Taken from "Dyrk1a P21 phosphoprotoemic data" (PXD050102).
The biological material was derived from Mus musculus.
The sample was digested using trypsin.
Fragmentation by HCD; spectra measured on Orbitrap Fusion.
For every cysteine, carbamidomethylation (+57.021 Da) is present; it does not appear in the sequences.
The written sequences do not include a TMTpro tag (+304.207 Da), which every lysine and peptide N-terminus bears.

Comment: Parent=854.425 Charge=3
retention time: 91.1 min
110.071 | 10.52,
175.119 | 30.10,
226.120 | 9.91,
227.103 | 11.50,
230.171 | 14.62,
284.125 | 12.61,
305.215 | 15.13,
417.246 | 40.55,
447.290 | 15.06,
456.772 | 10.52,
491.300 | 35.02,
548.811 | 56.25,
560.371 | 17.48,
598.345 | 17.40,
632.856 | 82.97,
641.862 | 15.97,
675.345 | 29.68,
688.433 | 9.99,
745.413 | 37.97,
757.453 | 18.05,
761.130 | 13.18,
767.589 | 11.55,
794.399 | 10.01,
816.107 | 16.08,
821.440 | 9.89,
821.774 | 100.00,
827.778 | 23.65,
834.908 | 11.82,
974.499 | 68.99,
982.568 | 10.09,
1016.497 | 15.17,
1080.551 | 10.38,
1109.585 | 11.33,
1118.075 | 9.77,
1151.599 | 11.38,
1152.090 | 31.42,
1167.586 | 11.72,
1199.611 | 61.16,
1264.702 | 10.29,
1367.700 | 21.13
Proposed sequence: EKDDVS[+79.9663]PQPLMTDLER
Assignment confidence: very likely
Other contenders: n/a
Molecular formula: C94[13C]14H180N23[15N]4O39PS
Monoisotopic mass: 2560.2741 Da
Intensity explained: 62%
Backbone bonds with an ion: 7 of 15
Organism: Mus musculus
Peak identities:
- y1+, 175.12
- internal PQ, 226.12
- tag ion, 305.22
- y3+, 417.25
- b3++, 491.30
- b4++, 548.81
- b5++, 598.35
- b6-H3PO4++, 632.86
- b8-H3PO4++, 745.41
- b8++, 794.40
- p-H3PO4+++, 821.77
- y8+, 974.50
- y10+, 1199.61
- b6-H3PO4+, 1264.70
- y12-H3PO4+, 1367.70